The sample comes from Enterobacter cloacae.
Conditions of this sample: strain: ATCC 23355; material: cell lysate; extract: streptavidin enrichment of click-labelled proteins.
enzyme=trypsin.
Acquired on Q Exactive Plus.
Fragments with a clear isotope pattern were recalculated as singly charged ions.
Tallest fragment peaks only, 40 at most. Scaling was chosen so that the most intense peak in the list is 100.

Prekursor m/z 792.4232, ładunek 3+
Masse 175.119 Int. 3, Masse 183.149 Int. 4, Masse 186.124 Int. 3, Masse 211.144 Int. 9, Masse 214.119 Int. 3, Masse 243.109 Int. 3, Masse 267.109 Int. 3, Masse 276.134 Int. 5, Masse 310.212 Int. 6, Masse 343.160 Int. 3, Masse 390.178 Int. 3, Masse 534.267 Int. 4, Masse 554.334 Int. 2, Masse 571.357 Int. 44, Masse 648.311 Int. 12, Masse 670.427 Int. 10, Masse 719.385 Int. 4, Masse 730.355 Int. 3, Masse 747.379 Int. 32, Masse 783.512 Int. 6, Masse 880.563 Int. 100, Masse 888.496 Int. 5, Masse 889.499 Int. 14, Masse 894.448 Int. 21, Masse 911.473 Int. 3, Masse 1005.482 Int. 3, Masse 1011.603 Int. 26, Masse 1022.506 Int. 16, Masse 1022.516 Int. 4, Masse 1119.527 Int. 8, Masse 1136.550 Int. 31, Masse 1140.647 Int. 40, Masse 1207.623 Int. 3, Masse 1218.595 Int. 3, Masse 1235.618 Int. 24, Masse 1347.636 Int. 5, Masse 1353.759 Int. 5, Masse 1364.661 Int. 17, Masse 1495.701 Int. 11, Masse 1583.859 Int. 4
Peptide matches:
* HEGPLNVFQNVEMPLVPVLSR - 0.99
Chemical formula: C107H171N29O30S; Theoretical neutral mass: 2374.2467 Da; Bond coverage: 14 of 20; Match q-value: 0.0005; Protein match: DNA polymerase I (polA, A0A7H8UB50); Residues: 521-541; Protein's organism: Enterobacter cloacae; Residues the ladder does not order: H1-E2, G3-L5, P17-S20
Interpreted peaks:
mz,ion
175.119,y1
571.357,y5
670.427,y6
783.512,y7
880.563,y8
1011.603,y9
1140.647,y10
1353.759,y12
267.109,b2
534.267,b5
648.311,b6
747.379,b7
894.448,b8
1022.506,b9
1136.550,b10
1235.618,b11
1364.661,b12
1495.701,b13
554.334,y5-NH3
730.355,b7-NH3
1005.482,b9-NH3
1119.527,b10-NH3
1218.595,b11-NH3
1347.636,b12-NH3
719.385,a7
1207.623,a11
183.149,int. PL-CO
186.124,int. NV-CO
211.144,int. PL
214.119,int. NV
243.109,int. QN
276.134,int. FQ
310.212,int. PLV
343.160,int. NVE
390.178,int. FQN